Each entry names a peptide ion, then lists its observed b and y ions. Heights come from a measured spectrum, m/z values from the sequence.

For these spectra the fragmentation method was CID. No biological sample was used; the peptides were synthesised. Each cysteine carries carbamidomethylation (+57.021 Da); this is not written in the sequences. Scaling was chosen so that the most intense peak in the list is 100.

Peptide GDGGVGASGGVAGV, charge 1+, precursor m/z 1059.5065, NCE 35
443.188: 4 = b6, 514.226: 3 = b7, 546.288: 16 = y7,
601.258: 11 = b8, 617.325: 2 = y8, 658.279: 7 = b9,
674.347: 31 = y9, 715.301: 7 = b10, 773.415: 4 = y10,
814.369: 57 = b11, 830.437: 9 = y11, 885.406: 100 = b12,
887.458: 10 = y12, 942.428: 42 = b13, 1002.485: 6 = y13

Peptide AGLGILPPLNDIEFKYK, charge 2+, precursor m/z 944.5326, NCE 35
299.171: 1 = b4, 310.176: 2 = y2, 412.255: 7 = b5,
525.340: 10 = b6, 585.340: 3 = y4, 622.392: 2 = b7,
633.840: 2 = y10^2, 682.366: 22 = y11^2, 714.382: 2 = y5,
719.445: 1 = b8, 738.909: 12 = y12^2, 789.948: 1 = b15^2,
795.451: 2 = y13^2, 823.961: 6 = y14^2, 827.466: 3 = y6,
832.529: 2 = b9, 871.480: 3 = b16^2, 880.503: 12 = y15^2,
909.014: 7 = y16^2, 1056.536: 2 = y8, 1061.599: 1 = b11,
1174.683: 2 = b12, 1266.673: 6 = y10, 1303.726: 3 = b13,
1363.726: 100 = y11, 1450.794: 2 = b14, 1476.810: 9 = y12,
1578.889: 1 = b15

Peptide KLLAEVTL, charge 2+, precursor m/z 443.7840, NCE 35
132.102: 12 = y1, 233.150: 56 = y2, 242.186: 4 = b2,
332.218: 63 = y3, 355.270: 22 = b3, 378.237: 36 = b7^2,
426.307: 42 = b4, 461.261: 17 = y4, 532.298: 19 = y5,
555.350: 89 = b5, 645.382: 6 = y6, 654.419: 79 = b6,
755.466: 100 = b7

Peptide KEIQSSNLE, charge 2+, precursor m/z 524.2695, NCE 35
148.060: 3 = y1, 258.145: 2 = b2, 261.145: 20 = y2,
371.229: 38 = b3, 375.187: 6 = y3, 394.201: 5 = b7^2,
450.743: 66 = b8^2, 462.219: 16 = y4, 499.287: 50 = b4,
549.251: 43 = y5, 586.320: 23 = b5, 673.352: 11 = b6,
677.310: 23 = y6, 787.394: 39 = b7, 790.394: 5 = y7,
900.479: 100 = b8

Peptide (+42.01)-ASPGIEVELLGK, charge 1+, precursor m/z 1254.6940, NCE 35
355.161: 2 = b4, 430.302: 15 = y4, 468.245: 23 = b5,
559.345: 18 = y5, 597.288: 28 = b6, 658.413: 38 = y6,
696.356: 22 = b7, 787.456: 26 = y7, 825.399: 88 = b8,
900.540: 5 = y8, 938.483: 36 = b9, 957.562: 13 = y9,
1051.567: 3 = b10, 1054.614: 100 = y10, 1108.589: 4 = b11,
1141.646: 50 = y11